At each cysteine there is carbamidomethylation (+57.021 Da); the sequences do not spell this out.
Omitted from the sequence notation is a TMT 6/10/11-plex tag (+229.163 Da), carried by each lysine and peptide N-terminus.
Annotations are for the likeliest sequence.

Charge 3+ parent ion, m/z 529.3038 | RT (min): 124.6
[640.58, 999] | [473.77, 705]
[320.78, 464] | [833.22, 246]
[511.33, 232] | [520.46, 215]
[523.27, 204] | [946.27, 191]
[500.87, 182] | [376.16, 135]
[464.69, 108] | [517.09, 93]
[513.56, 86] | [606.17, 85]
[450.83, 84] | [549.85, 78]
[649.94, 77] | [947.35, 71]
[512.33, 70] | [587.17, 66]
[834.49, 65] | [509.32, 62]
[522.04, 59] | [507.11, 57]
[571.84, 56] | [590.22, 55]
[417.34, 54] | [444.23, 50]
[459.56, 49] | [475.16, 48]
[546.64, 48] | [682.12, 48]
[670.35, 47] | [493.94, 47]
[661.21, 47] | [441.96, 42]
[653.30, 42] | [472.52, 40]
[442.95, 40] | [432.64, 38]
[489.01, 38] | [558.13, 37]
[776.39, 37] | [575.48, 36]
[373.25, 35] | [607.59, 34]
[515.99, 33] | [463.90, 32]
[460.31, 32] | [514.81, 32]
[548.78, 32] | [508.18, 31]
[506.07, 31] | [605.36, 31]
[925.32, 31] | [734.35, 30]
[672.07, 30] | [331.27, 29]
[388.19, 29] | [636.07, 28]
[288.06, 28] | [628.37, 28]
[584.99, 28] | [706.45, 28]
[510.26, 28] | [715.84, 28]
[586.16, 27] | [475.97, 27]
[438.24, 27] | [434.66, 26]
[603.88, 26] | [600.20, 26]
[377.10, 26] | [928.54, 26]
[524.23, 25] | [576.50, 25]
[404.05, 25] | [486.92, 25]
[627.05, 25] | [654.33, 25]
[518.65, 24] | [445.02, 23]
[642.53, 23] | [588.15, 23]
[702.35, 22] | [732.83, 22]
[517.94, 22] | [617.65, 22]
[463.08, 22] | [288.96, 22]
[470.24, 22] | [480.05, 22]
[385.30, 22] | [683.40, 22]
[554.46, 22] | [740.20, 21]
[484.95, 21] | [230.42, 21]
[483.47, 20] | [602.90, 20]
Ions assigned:
288.06	y2
444.23	y4
320.78	y6²⁺
925.32	y9
590.22	b3
661.21	b4
833.22	b6
946.27	b7
473.77	b7²⁺
464.69	b7-H2O²⁺
513.56	b8-H2O²⁺ or b8-NH3²⁺
640.58	b11-H2O²⁺ or y6
523.27	parent-H2O³⁺
947.35	b7+i
Call: MQTADGLPVGVLR
Reliability: very strong
Mods: only the fixed ones
Chemical formula: C66[13C]4H121N18[15N]O20S
Monoisotopic mass: 1584.8861 Da
Precursor mass error: +2.2 ppm
Intensity explained: 47%
Neutral mass: 1584.890 Da
Order taken from the database: M1-T3, D5-G6, P8-V9, G10-V11, L12-R13

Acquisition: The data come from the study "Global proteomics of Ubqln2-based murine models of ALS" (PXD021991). Species listed for the study: Homo sapiens and Mus musculus. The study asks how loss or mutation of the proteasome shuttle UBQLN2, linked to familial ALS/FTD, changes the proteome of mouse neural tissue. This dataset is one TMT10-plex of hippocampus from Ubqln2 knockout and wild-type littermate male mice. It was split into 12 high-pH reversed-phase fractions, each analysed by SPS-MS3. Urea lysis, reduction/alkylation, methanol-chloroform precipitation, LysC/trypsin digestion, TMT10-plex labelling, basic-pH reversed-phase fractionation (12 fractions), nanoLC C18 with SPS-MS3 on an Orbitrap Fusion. Recorded for this sample: material: hippocampus; tmt channels: Ubqln2 knockout and wild type littermates mixed; method: TMT10-plex SPS-MS3, Orbitrap Fusion; fraction: 8. Digestion enzyme: trypsin. Precursor fragmentation: CID. Fragment tolerance: 0.5 m/z.